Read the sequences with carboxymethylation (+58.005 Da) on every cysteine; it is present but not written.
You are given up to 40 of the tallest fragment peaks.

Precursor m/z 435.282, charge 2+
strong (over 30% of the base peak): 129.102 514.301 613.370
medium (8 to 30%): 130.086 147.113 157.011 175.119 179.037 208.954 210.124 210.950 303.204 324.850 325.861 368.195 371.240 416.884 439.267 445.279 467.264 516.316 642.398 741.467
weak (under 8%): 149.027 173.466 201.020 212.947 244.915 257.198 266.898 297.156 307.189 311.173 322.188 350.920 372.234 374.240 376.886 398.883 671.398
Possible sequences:
- KKPAAAGVK: confident, 99%
Mods: none
Calculated mass: 868.5494 Da
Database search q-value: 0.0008
Protein match: Histone H1.5 (H1-5, P16401)
Protein positions: 160-168
Protein's organism: Homo sapiens
Precursor neutral mass: 868.549 Da
Residues whose order the peaks leave open: G7-V8
Peak annotations: [(147.113, "y1 +K"), (303.204, "y3 +GV"), (374.240, "y4 +A"), (445.279, "y5 +A"), (516.316, "y6 +A"), (613.370, "y7 +P"), (307.189, "y7 2+"), (741.467, "y8 +K"), (371.240, "y8 2+"), (257.198, "b2 +KK"), (129.102, "y1-H2O"), (130.086, "y1-NH3"), (311.173, "int(PAAA)"), (368.195, "int(PAAAG)"), (467.264, "int(PAAAGV)")]

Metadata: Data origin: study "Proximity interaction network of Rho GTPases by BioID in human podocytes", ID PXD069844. Origin (species): Homo sapiens. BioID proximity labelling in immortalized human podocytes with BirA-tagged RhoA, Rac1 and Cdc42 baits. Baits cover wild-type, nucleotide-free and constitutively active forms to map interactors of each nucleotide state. Sample details: material: immortalized podocytes, streptavidin pulldown; treatment: BioID bait Cdc42; genotype: wild type. Digestion enzyme: trypsin. Instrument used: Orbitrap Fusion.